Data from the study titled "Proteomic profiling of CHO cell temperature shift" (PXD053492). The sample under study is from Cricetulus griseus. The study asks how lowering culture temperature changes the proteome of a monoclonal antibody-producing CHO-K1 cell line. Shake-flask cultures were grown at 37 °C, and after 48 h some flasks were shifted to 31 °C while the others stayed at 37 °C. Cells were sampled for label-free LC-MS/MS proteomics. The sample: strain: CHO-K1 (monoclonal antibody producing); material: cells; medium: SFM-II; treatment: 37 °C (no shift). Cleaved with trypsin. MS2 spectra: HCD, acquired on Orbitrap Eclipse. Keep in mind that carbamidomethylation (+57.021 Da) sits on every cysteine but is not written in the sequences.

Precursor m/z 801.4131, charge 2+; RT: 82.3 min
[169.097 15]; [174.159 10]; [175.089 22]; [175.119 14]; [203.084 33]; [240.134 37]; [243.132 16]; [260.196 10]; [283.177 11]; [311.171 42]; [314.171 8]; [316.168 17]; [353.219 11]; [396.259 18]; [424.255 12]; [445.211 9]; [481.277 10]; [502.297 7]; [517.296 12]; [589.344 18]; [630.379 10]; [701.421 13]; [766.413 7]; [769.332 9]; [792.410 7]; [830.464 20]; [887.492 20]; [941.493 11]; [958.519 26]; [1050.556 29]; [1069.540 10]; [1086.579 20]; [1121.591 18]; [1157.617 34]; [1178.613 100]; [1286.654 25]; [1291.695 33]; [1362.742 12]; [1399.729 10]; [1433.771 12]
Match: AMLEAQQEALQELK, 99%
PTMs: none; Calculated monoisotopic mass: 1600.8131 Da; Explained intensity: 39%; Source protein: Large ribosomal subunit protein mL40 (Mrpl40, G3HEN4); Position in protein: 138-151; Order not shown by the fragments: A1-M2, Q11-E12, L13-K14
Annotated peaks:
175.089	a2
203.084	b2
260.196	y2
314.171	int LEA
316.168	b3
445.211	b4
517.296	y4
630.379	y5
701.421	y6
792.410	prec-H2O(2+)
830.464	y7
941.493	y8-NH3
958.519	y8
1069.540	y9-NH3
1086.579	y9
1157.617	y10
1286.654	y11
1399.729	y12
Likely interfering peptide: APAAIGAYSQAVLVDR [z=2] - b2 169.097, y1 175.119, b3 240.134, b4 311.171, b5 424.255, b6 481.277, y4 502.297, y8 887.492, y9 1050.556, y10 1121.591, y11 1178.613, y12 1291.695, y13 1362.742, y14 1433.771